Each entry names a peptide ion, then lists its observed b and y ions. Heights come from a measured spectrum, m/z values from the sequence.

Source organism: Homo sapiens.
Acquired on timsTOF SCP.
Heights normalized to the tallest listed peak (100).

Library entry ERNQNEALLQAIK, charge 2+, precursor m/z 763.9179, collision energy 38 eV
    ion 331.23: 81 y3+
    ion 400.19: 61 b3+
    ion 459.29: 84 y4+
    ion 572.38: 53 y5+
    ion 642.30: 55 b5+
    ion 771.34: 65 b6+
    ion 842.38: 71 b7+
    ion 955.46: 100 b8+
    ion 1068.54: 71 b9+
    ion 1267.64: 70 b11+

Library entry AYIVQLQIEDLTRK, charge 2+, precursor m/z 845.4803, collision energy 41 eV
    ion 235.11: 31 b2+
    ion 348.19: 64 b3+
    ion 404.26: 27 y3+
    ion 447.26: 76 b4+
    ion 517.35: 12 y4+
    ion 575.32: 100 b5+
    ion 632.37: 23 y5+
    ion 688.40: 30 b6+
    ion 761.42: 61 y6+
    ion 816.46: 25 b7+
    ion 874.50: 36 y7+
    ion 929.55: 19 b8+
    ion 1002.56: 26 y8+
    ion 1058.59: 31 b9+
    ion 1115.64: 13 y9+
    ion 1173.61: 4 b10+
    ion 1243.70: 26 y10+
    ion 1342.77: 20 y11+

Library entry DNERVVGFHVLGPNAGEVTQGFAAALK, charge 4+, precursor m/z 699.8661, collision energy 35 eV
    ion 331.23: 44 y3+
    ion 527.76: 20 b9++
    ion 577.29: 100 b10++
    ion 620.38: 37 y6+
    ion 633.83: 96 b11++
    ion 662.34: 62 b12++
    ion 677.40: 69 y7+
    ion 767.89: 92 b14++
    ion 805.46: 50 y8+
    ion 831.92: 47 b16++
    ion 896.44: 79 b17++
    ion 906.50: 44 y9+
    ion 945.98: 83 b18++

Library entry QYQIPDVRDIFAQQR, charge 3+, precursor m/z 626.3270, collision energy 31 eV
    ion 292.13: 37 b2+
    ion 420.19: 48 b3+
    ion 533.27: 54 b4+
    ion 566.81: 80 y9++
    ion 672.85: 69 y11++
    ion 729.40: 100 y12++
    ion 793.43: 58 y13++

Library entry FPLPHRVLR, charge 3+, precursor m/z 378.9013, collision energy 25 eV
    ion 245.13: 14 b2+
    ion 340.72: 39 y5++
    ion 358.21: 38 b3+
    ion 387.27: 36 y3+
    ion 389.25: 100 y6++
    ion 445.79: 69 y7++
    ion 494.31: 75 y8++
    ion 543.37: 31 y4+
    ion 680.43: 15 y5+
    ion 777.48: 29 y6+

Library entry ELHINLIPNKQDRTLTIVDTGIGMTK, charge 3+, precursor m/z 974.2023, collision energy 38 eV
    ion 380.19: 32 b3+
    ion 493.28: 43 b4+
    ion 607.32: 46 b5+
    ion 707.38: 35 y7+
    ion 708.39: 29 b12++
    ion 720.40: 50 b6+
    ion 833.49: 35 b7+
    ion 893.50: 100 b15++
    ion 1050.10: 75 b18++
    ion 1101.10: 58 y20++

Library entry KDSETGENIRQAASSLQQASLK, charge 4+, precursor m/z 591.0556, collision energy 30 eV
    ion 244.13: 21 b2+
    ion 331.16: 9 b3+
    ion 347.23: 53 y3+
    ion 374.16: 28 b7++
    ion 418.27: 24 y4+
    ion 437.75: 33 y8++
    ion 460.20: 25 b4+
    ion 481.27: 24 y9++
    ion 546.32: 73 y5+
    ion 561.25: 10 b5+
    ion 565.78: 56 b10++
    ion 618.27: 44 b6+
    ion 629.80: 32 b11++
    ion 665.32: 80 b12++
    ion 674.38: 100 y6+
    ion 700.84: 69 b13++
    ion 744.36: 14 b14++
    ion 747.32: 22 b7+
    ion 787.47: 23 y7+
    ion 787.87: 67 b15++
    ion 844.42: 29 b16++
    ion 861.36: 22 b8+
    ion 872.47: 20 y16++
    ion 874.50: 13 y8+
    ion 908.45: 17 b17++
    ion 961.53: 24 y9+
    ion 972.47: 30 b18++
    ion 974.44: 10 b9+
    ion 1032.57: 16 y10+
    ion 1400.68: 11 b13+

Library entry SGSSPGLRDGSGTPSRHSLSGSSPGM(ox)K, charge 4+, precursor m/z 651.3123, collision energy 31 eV
    ion 529.75: 100 b12++
    ion 580.27: 49 b13++
    ion 679.31: 88 y7+
    ion 722.35: 77 y14++
    ion 766.34: 45 y8+

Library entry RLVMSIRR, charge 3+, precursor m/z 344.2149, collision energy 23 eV
    ion 270.19: 94 b2+
    ion 369.26: 93 b3+
    ion 381.23: 99 y6++
    ion 437.77: 100 y7++
    ion 500.30: 72 b4+
    ion 531.34: 71 y4+
    ion 587.33: 96 b5+
    ion 662.38: 55 y5+

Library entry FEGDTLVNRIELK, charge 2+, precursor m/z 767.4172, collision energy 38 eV
    ion 260.20: 31 y2+
    ion 277.12: 42 b2+
    ion 334.14: 16 b3+
    ion 389.24: 29 y3+
    ion 449.17: 100 b4+
    ion 502.32: 41 y4+
    ion 550.21: 39 b5+
    ion 658.42: 27 y5+
    ion 663.30: 21 b6+
    ion 762.37: 4 b7+
    ion 772.47: 33 y6+
    ion 871.54: 28 y7+
    ion 984.62: 23 y8+
    ion 1032.51: 44 b9+
    ion 1085.67: 15 y9+
    ion 1145.59: 21 b10+
    ion 1274.64: 22 b11+

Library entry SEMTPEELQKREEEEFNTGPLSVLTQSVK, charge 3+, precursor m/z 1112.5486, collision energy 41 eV
    ion 449.17: 53 b4+
    ion 562.32: 100 y5+
    ion 1053.97: 60 b17++
    ion 1128.66: 41 y11+
    ion 1133.00: 82 b19++

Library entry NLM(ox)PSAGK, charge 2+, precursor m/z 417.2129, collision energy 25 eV
    ion 204.13: 62 y2+
    ion 275.17: 100 y3+
    ion 362.20: 65 y4+
    ion 375.17: 63 b3+
    ion 459.26: 72 y5+
    ion 606.29: 74 y6+
    ion 719.38: 85 y7+

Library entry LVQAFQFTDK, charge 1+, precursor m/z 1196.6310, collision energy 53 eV
    ion 341.22: 30 b3+
    ion 638.31: 43 y5+
    ion 687.38: 72 b6+
    ion 785.38: 80 y6+
    ion 834.45: 52 b7+
    ion 856.42: 69 y7+
    ion 935.50: 100 b8+
    ion 984.48: 41 y8+
    ion 1050.53: 77 b9+